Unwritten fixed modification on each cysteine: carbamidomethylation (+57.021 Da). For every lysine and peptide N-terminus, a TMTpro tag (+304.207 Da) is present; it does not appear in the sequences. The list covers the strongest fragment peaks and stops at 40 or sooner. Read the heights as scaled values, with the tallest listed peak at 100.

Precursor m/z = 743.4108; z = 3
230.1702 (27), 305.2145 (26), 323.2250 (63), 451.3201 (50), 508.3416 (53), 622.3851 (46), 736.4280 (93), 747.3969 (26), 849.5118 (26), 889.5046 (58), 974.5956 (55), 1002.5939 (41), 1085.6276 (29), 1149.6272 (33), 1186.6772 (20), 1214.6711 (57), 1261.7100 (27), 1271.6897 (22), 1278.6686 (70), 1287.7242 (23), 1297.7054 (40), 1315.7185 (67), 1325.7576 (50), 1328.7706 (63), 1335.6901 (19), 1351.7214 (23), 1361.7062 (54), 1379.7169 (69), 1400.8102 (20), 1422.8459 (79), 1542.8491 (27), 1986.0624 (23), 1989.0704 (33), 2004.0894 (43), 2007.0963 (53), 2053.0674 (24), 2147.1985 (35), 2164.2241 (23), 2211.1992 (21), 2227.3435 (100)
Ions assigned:
| m/z | ion |
|---|---|
| 736.4280 | y(4) |
| 1278.6686 | b(8) |
| 1379.7169 | b(9) |
| 1315.7185 | b(9)-CH4SO |
| 889.5046 | b(5) |
| 1214.6711 | b(8)-CH4SO |
| 974.5956 | a(6) |
| 1361.7062 | b(9)-H2O |
| 508.3416 | y(2) |
| 451.3201 | y(1) |
| 622.3851 | y(3) |
| 1002.5939 | b(6) |
| 1149.6272 | b(7) |
| 1085.6276 | b(7)-CH4SO |
| 1542.8491 | b(11)-CH4SO |
| 849.5118 | y(5) |
| 305.2145 | intact tag |
| 1351.7214 | a(9) |
Proposed peptides:
  RDEIAIM(+15.99)ETINNGK (prob. 99%)
Mods: oxidation on M7
Mass error: -1.0 ppm
Share of listed intensity explained: 51%
Bond coverage: 9 of 13
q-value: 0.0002
Protein match: 4-trimethylaminobutyraldehyde dehydrogenase (Aldh9a1, Q9JLJ3)

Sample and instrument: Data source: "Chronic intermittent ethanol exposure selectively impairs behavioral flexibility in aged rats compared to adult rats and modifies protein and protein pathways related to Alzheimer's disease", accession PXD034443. In terms of species, the sample is from Rattus norvegicus. Sample conditions: material: hippocampus; time: aged (70 weeks old at start); tmt mix: ethanol gavage and water gavage rats; fraction: 24. The protease here was trypsin. Spectra from Q Exactive HF.